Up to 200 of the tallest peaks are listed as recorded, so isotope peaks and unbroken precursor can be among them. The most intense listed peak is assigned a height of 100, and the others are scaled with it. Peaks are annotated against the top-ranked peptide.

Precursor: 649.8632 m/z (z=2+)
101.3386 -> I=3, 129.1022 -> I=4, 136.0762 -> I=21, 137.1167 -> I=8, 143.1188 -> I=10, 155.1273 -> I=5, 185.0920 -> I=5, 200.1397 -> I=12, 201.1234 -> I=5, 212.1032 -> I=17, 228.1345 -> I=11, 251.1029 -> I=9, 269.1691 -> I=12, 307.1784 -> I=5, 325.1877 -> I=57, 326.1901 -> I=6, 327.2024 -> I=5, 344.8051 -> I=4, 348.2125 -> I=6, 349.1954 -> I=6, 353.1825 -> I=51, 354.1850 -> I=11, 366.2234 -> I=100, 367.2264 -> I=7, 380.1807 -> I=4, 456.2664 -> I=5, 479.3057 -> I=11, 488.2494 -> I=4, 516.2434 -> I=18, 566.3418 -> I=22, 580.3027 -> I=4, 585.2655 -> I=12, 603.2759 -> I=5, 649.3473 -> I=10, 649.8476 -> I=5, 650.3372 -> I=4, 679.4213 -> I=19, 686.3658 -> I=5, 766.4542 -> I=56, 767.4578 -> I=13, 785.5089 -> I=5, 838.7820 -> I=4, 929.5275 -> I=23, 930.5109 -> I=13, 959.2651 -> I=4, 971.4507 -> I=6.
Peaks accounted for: 155.1273 [y1]; 269.1691 [y2]; 366.2234 [y3]; 479.3057 [y4]; 566.3418 [y5]; 679.4213 [y6]; 766.4542 [y7]; 929.5275 [y8]; 137.1167 [y1-H2O]; 348.2125 [y3-H2O]; 349.1954 [y3-NH3]; 456.2664 [y8-H2O^2]; 353.1825 [b4-NH3]; 516.2434 [b5-NH3]; 603.2759 [b6-NH3]; 201.1234 [internal SI]; 212.1032 [internal PN]; 251.1029 [internal YS]; 325.1877 [internal LPN]; 136.0762 [Imm-Y]; 326.1901 [internal LPN M+1]; 354.1850 [b4-NH3 M+1]; 367.2264 [y3 M+1]; 767.4578 [y7 M+1]
Rank 1: QAGLYSISLPNK[Label:13C(6)15N(2)]
Match probability: 99%
PTMs: a heavy SILAC label on K12
Monoisotopic mass: 1297.7122 Da
Error: -0.2 ppm
Share of listed intensity explained: 78%
Bond coverage: 8 of 11
Taxon: Homo sapiens
Precursor neutral mass: 1297.712 Da
Order not fixed by the main ion series: Q1-L4

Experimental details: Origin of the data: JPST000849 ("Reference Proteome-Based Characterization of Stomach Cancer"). Sample from Homo sapiens. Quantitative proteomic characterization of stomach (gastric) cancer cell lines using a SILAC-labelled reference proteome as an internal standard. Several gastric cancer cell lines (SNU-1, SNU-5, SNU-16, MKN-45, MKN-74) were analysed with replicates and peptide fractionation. Sample details: strain: MKN-45; material: cells; health: stomach cancer; fraction: fraction 7. Digestion was done with trypsin. Mass spectrometer Q Exactive, fragmentation HCD.